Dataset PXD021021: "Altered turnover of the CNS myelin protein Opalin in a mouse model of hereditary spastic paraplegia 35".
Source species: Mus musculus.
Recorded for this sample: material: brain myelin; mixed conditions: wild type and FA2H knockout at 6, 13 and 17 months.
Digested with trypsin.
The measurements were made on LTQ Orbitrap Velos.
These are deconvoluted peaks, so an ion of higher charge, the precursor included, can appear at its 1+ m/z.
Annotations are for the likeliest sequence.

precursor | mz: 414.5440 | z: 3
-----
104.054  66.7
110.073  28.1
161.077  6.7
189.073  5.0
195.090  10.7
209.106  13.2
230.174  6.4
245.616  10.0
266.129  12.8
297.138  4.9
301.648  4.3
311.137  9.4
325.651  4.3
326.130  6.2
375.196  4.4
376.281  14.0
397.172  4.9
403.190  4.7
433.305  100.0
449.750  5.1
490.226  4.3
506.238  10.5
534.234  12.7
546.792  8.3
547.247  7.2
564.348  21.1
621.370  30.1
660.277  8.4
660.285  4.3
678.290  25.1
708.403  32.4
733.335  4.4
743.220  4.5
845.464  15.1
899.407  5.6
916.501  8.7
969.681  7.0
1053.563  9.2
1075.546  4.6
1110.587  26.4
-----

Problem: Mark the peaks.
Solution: y1+ at 376.281, y2+ at 433.305, y3+ at 564.348, y4+ at 621.370, y5+ at 708.403, y6+ at 845.464, y7+ at 916.501, y8+ at 1053.563, y9+ at 1110.587, b2+ at 189.073, b3+ at 326.130, b4+ at 397.172, b5+ at 534.234, b6++ at 311.137, b7+ at 678.290, y7-H2O++ at 449.750, y9-H2O++ at 546.792, b7-H2O+ at 660.277, a2+ at 161.077, a5+ at 506.238, int. GH at 195.090, int. HA at 209.106, int. GHA at 266.129, int. GHAH at 403.190, M immonium at 104.054, H immonium at 110.073, whole tag at 230.174

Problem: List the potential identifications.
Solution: MGHAHSGMGK[TMT6plex]
Probability: 0.90
Could also be: none

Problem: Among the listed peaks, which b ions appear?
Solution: b2, b3, b4, b5, b6 and b7.

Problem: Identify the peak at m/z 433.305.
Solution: m/z 433.305 is identified as y2+, representing the last 2 residues (GK), charge 1+.

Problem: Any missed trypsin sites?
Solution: Zero.